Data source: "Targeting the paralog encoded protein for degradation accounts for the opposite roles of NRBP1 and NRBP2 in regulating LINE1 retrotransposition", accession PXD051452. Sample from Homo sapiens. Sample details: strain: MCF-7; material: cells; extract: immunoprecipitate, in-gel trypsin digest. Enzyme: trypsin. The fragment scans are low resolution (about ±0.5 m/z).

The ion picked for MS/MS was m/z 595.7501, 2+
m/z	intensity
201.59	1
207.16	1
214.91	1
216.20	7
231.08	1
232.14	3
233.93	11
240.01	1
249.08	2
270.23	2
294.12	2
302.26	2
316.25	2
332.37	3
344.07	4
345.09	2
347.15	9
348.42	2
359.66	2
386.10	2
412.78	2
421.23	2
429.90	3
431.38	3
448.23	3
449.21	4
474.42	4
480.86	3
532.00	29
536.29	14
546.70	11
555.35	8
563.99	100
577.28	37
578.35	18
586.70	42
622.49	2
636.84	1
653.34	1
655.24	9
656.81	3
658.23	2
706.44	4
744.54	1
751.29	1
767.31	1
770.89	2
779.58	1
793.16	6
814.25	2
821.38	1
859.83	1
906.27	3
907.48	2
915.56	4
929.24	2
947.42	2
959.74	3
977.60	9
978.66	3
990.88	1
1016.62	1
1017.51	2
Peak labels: 232.14 (y2) | 655.24 (y5) | 536.29 (b4) | 344.07 (y3-NH3) | 915.56 (y7-H2O) | 586.70 (p-H2O 2+)
Proposed peptides:
#1 RTYDM[Oxidation]M[Oxidation]EGR | high, 98%
Mods: oxidation on M5 and oxidation on M6
Elemental formula: C46H75N15O18S2
Calculated mass: 1189.4856 Da
Bonds covered: 2 of 8
Stretches of unproven order: R1-D4, M5-E7, G8-R9